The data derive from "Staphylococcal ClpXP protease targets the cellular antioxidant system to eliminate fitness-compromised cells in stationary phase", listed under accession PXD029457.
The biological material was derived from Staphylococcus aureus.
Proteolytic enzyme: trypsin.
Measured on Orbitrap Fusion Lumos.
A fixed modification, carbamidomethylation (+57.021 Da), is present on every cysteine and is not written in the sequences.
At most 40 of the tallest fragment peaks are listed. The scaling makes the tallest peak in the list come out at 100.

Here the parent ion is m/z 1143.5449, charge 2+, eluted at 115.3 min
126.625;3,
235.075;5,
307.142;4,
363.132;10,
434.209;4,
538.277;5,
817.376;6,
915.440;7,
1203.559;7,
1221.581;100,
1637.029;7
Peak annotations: {"307.142": "y2 +CK", "1221.581": "y10", "235.075": "b2 +M(+15.99)S", "363.132": "b4 +GA", "1203.559": "y10-H2O"}
Best match: M(+15.99)SGAVGTFANIPPEIESYVCK
Certainty: 60%